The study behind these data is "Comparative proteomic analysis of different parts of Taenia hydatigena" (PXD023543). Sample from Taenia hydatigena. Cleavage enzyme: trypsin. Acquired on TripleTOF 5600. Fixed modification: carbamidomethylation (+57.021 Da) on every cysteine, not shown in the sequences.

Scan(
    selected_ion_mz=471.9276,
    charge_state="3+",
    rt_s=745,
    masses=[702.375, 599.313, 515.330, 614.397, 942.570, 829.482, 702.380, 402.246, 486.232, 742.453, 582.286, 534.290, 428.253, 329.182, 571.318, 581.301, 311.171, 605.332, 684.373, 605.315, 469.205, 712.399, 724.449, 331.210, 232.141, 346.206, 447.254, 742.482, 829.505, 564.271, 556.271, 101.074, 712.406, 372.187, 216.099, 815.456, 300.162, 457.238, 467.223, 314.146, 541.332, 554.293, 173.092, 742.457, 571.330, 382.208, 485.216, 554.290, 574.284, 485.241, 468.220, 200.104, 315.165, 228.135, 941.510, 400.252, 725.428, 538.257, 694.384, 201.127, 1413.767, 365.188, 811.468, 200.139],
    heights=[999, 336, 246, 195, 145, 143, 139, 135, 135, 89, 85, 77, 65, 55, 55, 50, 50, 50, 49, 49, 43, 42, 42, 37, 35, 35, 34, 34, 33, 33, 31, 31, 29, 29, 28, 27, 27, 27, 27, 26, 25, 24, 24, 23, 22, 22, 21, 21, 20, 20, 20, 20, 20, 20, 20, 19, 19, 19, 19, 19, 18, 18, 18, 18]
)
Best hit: TAAQNIIPASTGAAK (near certain)
Mods: none; Mass error: -1.0 ppm; Matched intensity: 33%; Cleavages seen: 9 of 14; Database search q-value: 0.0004; Measured neutral mass: 1412.761 Da
Assignments:
173.092  b2
200.104  int(GAA)
200.139  y2-H2O
201.127  y2-NH3
314.146  int(AQN)
329.182  y4-NH3
346.206  y4
372.187  b4
447.254  y5
468.220  b5-H2O
469.205  b5-NH3
486.232  b5
534.290  y6
571.318  a6
581.301  b6-H2O
582.286  b6-NH3
599.313  b6
605.332  y7
684.373  y8-H2O
694.384  b7-H2O
702.380  y8
712.399  b7
815.456  y9
1413.767  precursor